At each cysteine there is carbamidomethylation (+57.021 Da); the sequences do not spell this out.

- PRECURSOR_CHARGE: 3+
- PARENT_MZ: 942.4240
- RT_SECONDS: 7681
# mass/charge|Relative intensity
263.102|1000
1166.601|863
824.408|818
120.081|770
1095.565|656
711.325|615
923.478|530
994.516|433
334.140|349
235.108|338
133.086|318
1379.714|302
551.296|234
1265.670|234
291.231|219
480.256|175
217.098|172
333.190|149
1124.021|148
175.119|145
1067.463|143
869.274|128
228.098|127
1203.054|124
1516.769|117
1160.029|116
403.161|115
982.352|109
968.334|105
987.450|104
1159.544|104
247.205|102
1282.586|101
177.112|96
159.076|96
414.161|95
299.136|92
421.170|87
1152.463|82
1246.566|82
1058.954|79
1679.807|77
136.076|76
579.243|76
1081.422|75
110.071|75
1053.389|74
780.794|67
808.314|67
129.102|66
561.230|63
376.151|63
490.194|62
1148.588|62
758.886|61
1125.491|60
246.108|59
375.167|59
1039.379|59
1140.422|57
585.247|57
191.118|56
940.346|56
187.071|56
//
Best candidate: FDASSALCYM[Oxidation]M[Oxidation]HNVATAVLCAFGTR (almost certain)
Elemental formula: C120H185N33O38S4 | Monoisotopic mass: 2824.2441 Da | Bond coverage: 20 of 24 | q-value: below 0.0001 | Organism: Helicobacter cinaedi | Observed mass: 2824.250 Da
What each peak is: y1 = 175.119, y3 = 333.190, y4 = 480.256, y5 = 551.296, y6 = 711.325, y7 = 824.408, y8 = 923.478, y9 = 994.516, y10 = 1095.565, y11 = 1166.601, y12 = 1265.670, y13 = 1379.714, y14 = 1516.769, y14++ = 758.886, y17++ = 987.450, y18++ = 1067.463, y19++ = 1124.021, y20++ = 1159.544, y21++ = 1203.054, y22++ = 1246.566, b2 = 263.102, b3 = 334.140, b4 = 421.170, b6 = 579.243, b13++ = 780.794, y11-H2O = 1148.588, y18-NH3++ = 1058.954, b4-H2O = 403.161, b5-H2O = 490.194, b6-H2O = 561.230, a2 = 235.108, int AS = 159.076, int DA = 187.071, int ASS-H2O = 228.098, int ASS = 246.108, imm(H) = 110.071, imm(F) = 120.081, imm(Y) = 136.076

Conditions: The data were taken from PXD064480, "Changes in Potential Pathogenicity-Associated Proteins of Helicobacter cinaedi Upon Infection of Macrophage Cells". The sample under study is from Helicobacter cinaedi CCUG 18818 = ATCC BAA-847. Conditions of this sample: strain: ATCC BAA-847. Enzymatic digestion was performed using trypsin. Instrument: Q Exactive HF.